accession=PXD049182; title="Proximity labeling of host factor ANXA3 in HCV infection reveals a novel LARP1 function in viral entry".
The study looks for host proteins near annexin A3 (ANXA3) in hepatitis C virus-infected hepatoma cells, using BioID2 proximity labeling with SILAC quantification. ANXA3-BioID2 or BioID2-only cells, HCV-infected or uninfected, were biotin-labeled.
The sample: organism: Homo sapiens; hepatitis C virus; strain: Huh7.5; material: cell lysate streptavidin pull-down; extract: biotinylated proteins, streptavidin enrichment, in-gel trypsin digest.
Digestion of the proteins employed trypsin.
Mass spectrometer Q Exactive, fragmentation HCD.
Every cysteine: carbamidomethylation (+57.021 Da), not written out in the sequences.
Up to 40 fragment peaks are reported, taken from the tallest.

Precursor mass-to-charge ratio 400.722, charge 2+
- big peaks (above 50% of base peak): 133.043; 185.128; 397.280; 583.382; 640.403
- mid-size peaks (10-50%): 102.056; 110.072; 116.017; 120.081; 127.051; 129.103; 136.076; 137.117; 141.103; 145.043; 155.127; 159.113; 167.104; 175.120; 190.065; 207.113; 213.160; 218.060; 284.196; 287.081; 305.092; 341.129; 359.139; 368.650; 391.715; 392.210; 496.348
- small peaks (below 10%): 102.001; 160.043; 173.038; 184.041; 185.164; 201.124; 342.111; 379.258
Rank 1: CGSVLVR(+10)
Chance of being right: 99%
Lower-ranked matches: none found
Elemental formula: C26[13C]6H59N7[15N]4O10S | Calculated monoisotopic mass: 799.4250 Da | Cleavages seen: 6 of 6 | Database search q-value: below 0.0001 | From protein: Small ribosomal subunit protein uS5 (RPS2, P15880) | Position in protein: 188-194 | Order not fixed by the main ion series: none
Explained peaks: y3 397.280; y1 185.128; y6 640.403; a1 133.043; y5 583.382; y2 284.196; y4 496.348; a2 190.065; b3 305.092; b2 218.060; b3-18 287.081; parent-18^2 391.715; parent-17^2 392.210; int(VL) 213.160; int(VL-28) 185.164